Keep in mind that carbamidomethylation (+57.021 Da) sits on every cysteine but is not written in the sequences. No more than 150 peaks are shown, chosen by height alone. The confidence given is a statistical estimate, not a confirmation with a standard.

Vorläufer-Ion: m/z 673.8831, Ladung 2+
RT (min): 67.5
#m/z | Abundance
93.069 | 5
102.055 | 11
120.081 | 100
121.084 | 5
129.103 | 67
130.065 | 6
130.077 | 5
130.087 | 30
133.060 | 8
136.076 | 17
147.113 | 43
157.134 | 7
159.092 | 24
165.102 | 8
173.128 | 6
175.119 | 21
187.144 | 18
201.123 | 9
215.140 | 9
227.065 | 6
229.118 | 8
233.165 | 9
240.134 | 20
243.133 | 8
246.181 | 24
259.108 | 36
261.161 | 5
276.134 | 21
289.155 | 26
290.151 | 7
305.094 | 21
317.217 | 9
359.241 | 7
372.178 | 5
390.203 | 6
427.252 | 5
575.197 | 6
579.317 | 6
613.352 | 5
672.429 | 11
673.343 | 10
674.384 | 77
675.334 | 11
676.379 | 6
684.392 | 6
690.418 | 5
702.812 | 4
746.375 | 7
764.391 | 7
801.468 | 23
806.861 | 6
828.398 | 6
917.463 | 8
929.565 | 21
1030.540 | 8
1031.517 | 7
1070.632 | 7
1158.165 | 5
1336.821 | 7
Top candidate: [Formyl]-FIEKEIELAVK
Match confidence: 80%
Alternatives: anything else (20%)
Measured neutral mass: 1345.752 Da
Marked peaks: 120.081 [immonium F], 129.103 [y1-H2O], 147.113 [y1], 130.087 [y1-NH3], 289.155 [b2], 246.181 [y2], 801.468 [y7], 929.565 [y8], 102.055 [immonium E], 317.217 [y3], 917.463 [b7], 1030.540 [b8], 390.203 [a3], 261.161 [a2], 372.178 [internal EIE], 121.084 [immonium F isotope], 427.252 [internal IELA]

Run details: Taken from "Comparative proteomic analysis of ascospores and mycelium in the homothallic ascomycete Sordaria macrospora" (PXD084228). This one is from Sordaria macrospora. Conditions of this sample: genotype: wild type; medium: SWG medium. The proteins had been digested by trypsin. Run on Q Exactive HF, fragmented with HCD.